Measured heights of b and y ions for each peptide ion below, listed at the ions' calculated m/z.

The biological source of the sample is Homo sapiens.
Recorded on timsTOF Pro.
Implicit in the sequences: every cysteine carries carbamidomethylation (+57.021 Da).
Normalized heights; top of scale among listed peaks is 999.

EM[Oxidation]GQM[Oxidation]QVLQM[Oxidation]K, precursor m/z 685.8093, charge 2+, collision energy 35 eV
- 277.085 Th / 282 b2+
- 294.148 Th / 490 y2+
- 422.207 Th / 450 y3+
- 462.165 Th / 356 b4+
- 535.291 Th / 999 y4+
- 609.201 Th / 356 b5+
- 634.359 Th / 218 y5+
- 762.418 Th / 707 y6+
- 836.328 Th / 163 b7+
- 909.453 Th / 470 y7+
- 949.412 Th / 153 b8+
- 1077.470 Th / 193 b9+
- 1094.533 Th / 252 y9+

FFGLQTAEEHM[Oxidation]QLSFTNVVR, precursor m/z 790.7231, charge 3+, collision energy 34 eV
- 295.144 Th / 530 b2+
- 352.166 Th / 535 b3+
- 465.250 Th / 328 b4+
- 487.299 Th / 300 y4+
- 588.346 Th / 415 y5+
- 593.308 Th / 240 b5+
- 605.816 Th / 246 y10++
- 654.290 Th / 273 b11++
- 674.346 Th / 55 y11++
- 694.356 Th / 328 b6+
- 718.319 Th / 442 b12++
- 735.415 Th / 65 y6+
- 738.867 Th / 218 y12++
- 774.861 Th / 268 b13++
- 803.388 Th / 202 y13++
- 822.447 Th / 420 y7+
- 838.907 Th / 622 y14++
- 889.431 Th / 639 y15++
- 894.436 Th / 164 b8+
- 935.531 Th / 273 y8+
- 942.435 Th / 207 b16++
- 953.460 Th / 524 y16++
- 999.457 Th / 55 b17++
- 1010.002 Th / 300 y17++
- 1038.513 Th / 999 y18++
- 1063.589 Th / 540 y9+
- 1112.047 Th / 306 y19++
- 1160.537 Th / 289 b10+
- 1210.625 Th / 251 y10+

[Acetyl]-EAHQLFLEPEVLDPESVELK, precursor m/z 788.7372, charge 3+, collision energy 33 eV
- 380.156 Th / 312 b3+
- 384.687 Th / 270 b6++
- 389.239 Th / 233 y3+
- 401.221 Th / 366 y7++
- 441.229 Th / 287 b7++
- 458.735 Th / 375 y8++
- 488.308 Th / 200 y4+
- 505.751 Th / 533 b8++
- 508.215 Th / 216 b4+
- 515.277 Th / 225 y9++
- 554.277 Th / 541 b9++
- 564.811 Th / 50 y10++
- 575.340 Th / 212 y5+
- 618.798 Th / 429 b10++
- 621.299 Th / 649 b5+
- 668.333 Th / 283 b11++
- 677.859 Th / 999 y12++
- 704.383 Th / 212 y6+
- 742.380 Th / 137 y13++
- 768.367 Th / 416 b6+
- 801.435 Th / 754 y7+
- 881.452 Th / 225 b7+
- 916.462 Th / 629 y8+
- 1010.494 Th / 629 b8+
- 1029.546 Th / 504 y9+
- 1061.557 Th / 221 y18++
- 1128.615 Th / 87 y10+
- 1236.589 Th / 104 b10+
- 1257.657 Th / 92 y11+
- 1335.658 Th / 42 b11+
- 1354.710 Th / 137 y12+
- 1483.753 Th / 87 y13+
- 1563.769 Th / 191 b13+

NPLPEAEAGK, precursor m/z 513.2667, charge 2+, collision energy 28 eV
- 275.171 Th / 439 y3+
- 325.187 Th / 317 b3+
- 404.214 Th / 722 y4+
- 475.251 Th / 351 y5+
- 604.294 Th / 135 y6+
- 701.346 Th / 999 y7+
- 814.430 Th / 95 y8+
- 911.483 Th / 74 y9+

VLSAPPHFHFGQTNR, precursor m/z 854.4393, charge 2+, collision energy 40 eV
- 213.160 Th / 663 b2+
- 289.162 Th / 465 y2+
- 300.192 Th / 557 b3+
- 371.229 Th / 587 b4+
- 390.210 Th / 313 y3+
- 468.282 Th / 595 b5+
- 518.268 Th / 465 y4+
- 565.334 Th / 488 b6+
- 575.290 Th / 694 y5+
- 702.393 Th / 99 b7+
- 722.358 Th / 999 y6+
- 849.462 Th / 427 b8+
- 859.417 Th / 374 y7+
- 986.521 Th / 76 b9+
- 1006.485 Th / 884 y8+
- 1133.589 Th / 320 b10+
- 1143.544 Th / 259 y9+
- 1240.597 Th / 519 y10+
- 1337.650 Th / 374 y11+
- 1408.687 Th / 84 y12+

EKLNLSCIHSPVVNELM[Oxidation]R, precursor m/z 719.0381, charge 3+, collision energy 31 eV
- 258.145 Th / 594 b2+
- 371.229 Th / 547 b3+
- 435.238 Th / 509 y3+
- 485.272 Th / 462 b4+
- 487.260 Th / 669 y8++
- 530.776 Th / 829 y9++
- 548.284 Th / 716 b9++
- 564.281 Th / 528 y4+
- 591.800 Th / 679 b10++
- 598.356 Th / 547 b5+
- 599.306 Th / 613 y10++
- 678.324 Th / 104 y5+
- 735.863 Th / 434 y12++
- 777.392 Th / 669 y6+
- 779.379 Th / 933 y13++
- 835.921 Th / 556 y14++
- 845.419 Th / 594 b7+
- 876.461 Th / 320 y7+
- 892.943 Th / 716 y15++
- 917.480 Th / 490 b16++
- 949.485 Th / 999 y16++
- 958.503 Th / 198 b8+
- 973.514 Th / 434 y8+
- 990.998 Th / 443 b17++
- 1060.546 Th / 207 y9+
- 1095.562 Th / 254 b9+
- 1197.604 Th / 349 y10+

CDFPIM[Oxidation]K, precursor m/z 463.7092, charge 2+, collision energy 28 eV
- 276.065 Th / 508 b2+
- 294.148 Th / 928 y2+
- 407.232 Th / 344 y3+
- 423.133 Th / 554 b3+
- 504.285 Th / 999 y4+
- 520.186 Th / 151 b4+
- 633.270 Th / 197 b5+
- 651.353 Th / 663 y5+
- 766.380 Th / 235 y6+

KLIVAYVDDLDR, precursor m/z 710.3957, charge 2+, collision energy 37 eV
- 242.186 Th / 358 b2+
- 355.270 Th / 722 b3+
- 403.230 Th / 335 y3+
- 454.339 Th / 618 b4+
- 518.257 Th / 999 y4+
- 525.376 Th / 462 b5+
- 633.284 Th / 514 y5+
- 688.439 Th / 370 b6+
- 732.352 Th / 468 y6+
- 787.508 Th / 341 b7+
- 895.416 Th / 508 y7+
- 902.535 Th / 381 b8+
- 966.453 Th / 860 y8+
- 1017.562 Th / 214 b9+
- 1065.521 Th / 450 y9+
- 1178.605 Th / 393 y10+
- 1245.672 Th / 341 b11+
- 1291.689 Th / 266 y11+

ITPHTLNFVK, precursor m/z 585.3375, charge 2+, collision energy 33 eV
- 215.139 Th / 266 b2+
- 246.181 Th / 371 y2+
- 393.250 Th / 333 y3+
- 449.251 Th / 223 b4+
- 507.293 Th / 261 y4+
- 550.298 Th / 105 b5+
- 620.377 Th / 270 y5+
- 663.382 Th / 194 b6+
- 721.424 Th / 699 y6+
- 777.425 Th / 105 b7+
- 858.483 Th / 350 y7+
- 924.494 Th / 207 b8+
- 955.536 Th / 999 y8+
- 1056.584 Th / 177 y9+

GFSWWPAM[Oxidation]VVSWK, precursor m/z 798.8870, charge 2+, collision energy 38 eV
- 292.129 Th / 966 b3+
- 333.192 Th / 470 y2+
- 420.224 Th / 477 y3+
- 478.208 Th / 411 b4+
- 519.293 Th / 248 y4+
- 618.361 Th / 633 y5+
- 664.288 Th / 150 b5+
- 761.341 Th / 144 b6+
- 836.433 Th / 359 y7+
- 933.486 Th / 999 y8+
- 1119.566 Th / 353 y9+
- 1177.550 Th / 438 b10+

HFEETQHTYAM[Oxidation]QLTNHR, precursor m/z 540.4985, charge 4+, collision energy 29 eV
- 285.135 Th / 328 b2+
- 312.178 Th / 450 y2+
- 414.177 Th / 442 b3+
- 426.221 Th / 300 y3+
- 455.196 Th / 514 b7++
- 458.227 Th / 157 y7++
- 493.745 Th / 514 y8++
- 505.720 Th / 849 b8++
- 527.268 Th / 999 y4+
- 543.220 Th / 492 b4+
- 587.252 Th / 464 b9++
- 622.770 Th / 699 b10++
- 640.353 Th / 478 y5+
- 644.267 Th / 164 b5+
- 694.330 Th / 78 y11++
- 696.288 Th / 407 b11++
- 760.317 Th / 150 b12++
- 768.411 Th / 221 y6+
- 772.326 Th / 485 b6+
- 909.385 Th / 93 b7+
- 1010.433 Th / 414 b8+
- 1173.496 Th / 257 b9+
- 1244.533 Th / 150 b10+

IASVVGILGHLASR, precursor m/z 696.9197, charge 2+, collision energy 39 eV
- 262.151 Th / 98 y2+
- 272.160 Th / 444 b3+
- 333.188 Th / 282 y3+
- 371.229 Th / 149 b4+
- 446.272 Th / 303 y4+
- 470.297 Th / 100 b5+
- 527.319 Th / 185 b6+
- 583.331 Th / 303 y5+
- 640.353 Th / 999 y6+
- 640.403 Th / 28 b7+
- 753.437 Th / 591 y7+
- 810.508 Th / 172 b9+
- 866.521 Th / 272 y8+
- 923.542 Th / 837 y9+
- 1022.611 Th / 403 y10+
- 1121.679 Th / 31 y11+
- 1208.711 Th / 128 y12+
- 1279.748 Th / 51 y13+

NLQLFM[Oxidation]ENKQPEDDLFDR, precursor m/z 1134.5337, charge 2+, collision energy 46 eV
- 356.193 Th / 500 b3+
- 469.277 Th / 676 b4+
- 550.298 Th / 411 y4+
- 616.345 Th / 284 b5+
- 665.325 Th / 881 y5+
- 780.352 Th / 519 y6+
- 909.395 Th / 235 y7+
- 1006.448 Th / 568 y8+
- 1006.466 Th / 235 b8+
- 1134.506 Th / 656 y9+
- 1134.561 Th / 999 b9+
- 1262.601 Th / 656 y10+
- 1262.620 Th / 754 b10+
- 1359.673 Th / 401 b11+
- 1505.687 Th / 235 y12+